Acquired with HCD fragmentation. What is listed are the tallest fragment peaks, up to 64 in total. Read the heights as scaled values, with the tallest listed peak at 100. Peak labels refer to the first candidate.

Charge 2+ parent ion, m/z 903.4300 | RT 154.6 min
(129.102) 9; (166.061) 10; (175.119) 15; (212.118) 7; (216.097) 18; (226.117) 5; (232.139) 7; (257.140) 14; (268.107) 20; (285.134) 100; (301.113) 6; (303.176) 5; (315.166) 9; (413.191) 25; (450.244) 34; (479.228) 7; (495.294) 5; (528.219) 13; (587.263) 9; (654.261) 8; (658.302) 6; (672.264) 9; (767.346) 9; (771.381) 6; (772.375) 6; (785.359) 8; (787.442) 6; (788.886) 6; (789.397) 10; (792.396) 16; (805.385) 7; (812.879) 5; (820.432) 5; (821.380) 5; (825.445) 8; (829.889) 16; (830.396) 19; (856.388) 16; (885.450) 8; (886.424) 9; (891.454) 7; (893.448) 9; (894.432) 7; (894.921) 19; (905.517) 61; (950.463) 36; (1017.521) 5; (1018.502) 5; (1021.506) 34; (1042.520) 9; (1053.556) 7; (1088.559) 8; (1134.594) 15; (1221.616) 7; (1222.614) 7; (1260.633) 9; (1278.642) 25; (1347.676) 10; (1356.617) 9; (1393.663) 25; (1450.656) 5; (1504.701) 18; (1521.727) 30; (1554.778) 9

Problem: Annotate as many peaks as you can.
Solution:
175.119 → y1+
216.097 → internal GTG
232.139 → y2+
257.140 → a2+
285.134 → b2+
301.113 → internal QDG
413.191 → b3+
450.244 → y4+
528.219 → b4+
654.261 → b6-H2O+
672.264 → b6+
767.346 → b7-H2O+
785.359 → b7+
792.396 → y8+
821.380 → y17-NH3++
829.889 → y17++
830.396 → y17++ iso1
856.388 → b8+
893.448 → y9+
894.432 → precursor-H2O++
894.921 → precursor-NH3++
950.463 → y10+
1021.506 → y11+
1134.594 → y12+
1221.616 → y13+
1222.614 → y13+ iso1
1260.633 → y14-H2O+
1278.642 → y14+
1356.617 → b14+
1393.663 → y15+
1504.701 → y16-NH3+
1521.727 → y16+

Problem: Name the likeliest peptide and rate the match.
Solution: FHQDGSLAGTGGLDAFGR
Probability: 99%
Other contenders: nothing close